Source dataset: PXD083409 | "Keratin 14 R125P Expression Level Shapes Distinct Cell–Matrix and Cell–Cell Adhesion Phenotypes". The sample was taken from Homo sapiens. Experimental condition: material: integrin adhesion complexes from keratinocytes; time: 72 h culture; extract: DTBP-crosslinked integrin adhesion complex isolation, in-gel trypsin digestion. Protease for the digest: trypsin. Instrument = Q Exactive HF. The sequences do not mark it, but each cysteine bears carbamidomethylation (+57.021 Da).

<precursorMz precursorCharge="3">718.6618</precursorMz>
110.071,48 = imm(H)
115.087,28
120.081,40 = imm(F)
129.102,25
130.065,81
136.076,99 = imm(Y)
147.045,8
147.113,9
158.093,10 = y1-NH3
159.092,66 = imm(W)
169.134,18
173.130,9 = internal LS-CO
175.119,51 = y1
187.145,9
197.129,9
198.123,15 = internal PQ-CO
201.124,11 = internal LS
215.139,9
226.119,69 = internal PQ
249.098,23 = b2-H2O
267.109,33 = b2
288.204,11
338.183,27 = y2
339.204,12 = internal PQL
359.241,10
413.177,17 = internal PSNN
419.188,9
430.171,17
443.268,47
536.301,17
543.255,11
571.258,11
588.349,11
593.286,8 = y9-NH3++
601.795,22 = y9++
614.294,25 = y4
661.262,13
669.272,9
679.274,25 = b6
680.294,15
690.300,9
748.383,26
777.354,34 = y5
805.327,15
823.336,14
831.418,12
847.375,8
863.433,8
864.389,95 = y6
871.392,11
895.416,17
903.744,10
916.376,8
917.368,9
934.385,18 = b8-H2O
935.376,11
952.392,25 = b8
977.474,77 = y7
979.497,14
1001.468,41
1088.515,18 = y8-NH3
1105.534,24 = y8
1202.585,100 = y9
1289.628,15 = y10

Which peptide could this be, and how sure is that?
  EHPSNNWSPQLSYFEYR [almost certain]

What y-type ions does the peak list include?
y1, y2, y4, y5, y6, y7, y8, y9 and y10.

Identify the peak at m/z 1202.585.
m/z 1202.585 = y9; the last 9 residues (PQLSYFEYR), charge 1+.

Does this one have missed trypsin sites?
The peptide contains none.

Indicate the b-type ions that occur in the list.
b2, b6 and b8.